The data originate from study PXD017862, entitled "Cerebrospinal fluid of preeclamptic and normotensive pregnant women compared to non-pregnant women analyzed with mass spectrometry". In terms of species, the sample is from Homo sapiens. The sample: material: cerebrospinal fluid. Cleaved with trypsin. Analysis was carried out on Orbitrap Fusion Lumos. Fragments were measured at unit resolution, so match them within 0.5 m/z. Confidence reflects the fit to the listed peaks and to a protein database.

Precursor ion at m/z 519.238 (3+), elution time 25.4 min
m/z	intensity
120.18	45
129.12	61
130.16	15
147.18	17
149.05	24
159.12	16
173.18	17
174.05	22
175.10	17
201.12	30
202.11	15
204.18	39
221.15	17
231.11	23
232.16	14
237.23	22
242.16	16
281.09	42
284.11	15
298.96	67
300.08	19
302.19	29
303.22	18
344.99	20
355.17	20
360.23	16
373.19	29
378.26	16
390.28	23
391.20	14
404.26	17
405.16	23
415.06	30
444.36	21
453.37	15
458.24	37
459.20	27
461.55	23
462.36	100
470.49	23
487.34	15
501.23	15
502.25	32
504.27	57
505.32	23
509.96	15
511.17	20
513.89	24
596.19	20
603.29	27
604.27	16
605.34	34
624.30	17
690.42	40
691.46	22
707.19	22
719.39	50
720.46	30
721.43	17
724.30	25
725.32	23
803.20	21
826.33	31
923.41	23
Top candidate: QSSTAASSSSSANSGAR, near certain, 99%
Modified residues: none
Molecular formula: C57H98N22O29
From protein: Protein shisa-2 homolog (SHISA2, Q6UWI4)
Position in protein: 180-196
Fragment matches: 462.36 [y10^2]; 504.27 [y5]; 373.19 [y4-NH3]; 505.32 [y5 isotope]; 923.41 [y10]; 390.28 [y4]; 404.26 [b4 or b9^2]